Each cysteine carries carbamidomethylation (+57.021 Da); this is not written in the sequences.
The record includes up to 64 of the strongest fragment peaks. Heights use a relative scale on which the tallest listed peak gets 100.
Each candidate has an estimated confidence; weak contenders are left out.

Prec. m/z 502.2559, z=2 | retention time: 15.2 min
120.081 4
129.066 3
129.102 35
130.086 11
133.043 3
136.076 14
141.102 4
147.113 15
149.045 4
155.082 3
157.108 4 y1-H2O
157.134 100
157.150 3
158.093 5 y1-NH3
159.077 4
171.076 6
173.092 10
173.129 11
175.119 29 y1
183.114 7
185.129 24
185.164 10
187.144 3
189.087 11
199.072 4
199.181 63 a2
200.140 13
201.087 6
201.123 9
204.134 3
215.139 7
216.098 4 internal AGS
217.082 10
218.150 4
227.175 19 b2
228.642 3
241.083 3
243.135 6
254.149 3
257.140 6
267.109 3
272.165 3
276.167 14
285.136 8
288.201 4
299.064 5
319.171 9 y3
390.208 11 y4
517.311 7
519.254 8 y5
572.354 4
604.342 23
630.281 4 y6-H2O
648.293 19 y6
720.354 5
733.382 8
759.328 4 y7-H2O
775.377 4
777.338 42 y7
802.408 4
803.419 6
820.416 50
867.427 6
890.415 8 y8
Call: LLEEEAGSR
Assignment confidence: secure, 99%
Error: -0.9 ppm | Bonds covered: 7 of 8 | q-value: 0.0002
Apparently also in the isolation window: AISESGTAIR, charge 2, m/z 502.77; its peaks: 185.129 b2 | 288.201 y2 | 517.311 y5 | 604.342 y6 | 733.382 y7 | 820.416 y8

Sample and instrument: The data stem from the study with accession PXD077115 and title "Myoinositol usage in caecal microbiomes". Material from Gallus gallus was analysed. The study asks how gut bacteria of laying hens use myo-inositol, using anaerobic enrichment cultures from ileal and caecal digesta of three hens grown in minimal medium without myo-inositol, with unlabelled myo-inositol or with 13C-labelled myo-inositol. Cultures were sampled over a 36 h time course for metaproteomics with protein stable-isotope probing and 13C-NMR metabolomics. Conditions of this sample: material: enrichment culture cell pellet from caecal digesta; treatment: 13C-labelled myo-inositol, 1 mM; dose: 1 mM; time: 8 hour incubation; medium: anaerobic minimal medium, 39 °C. Protease used: trypsin. Measured on Q Exactive HF (HCD).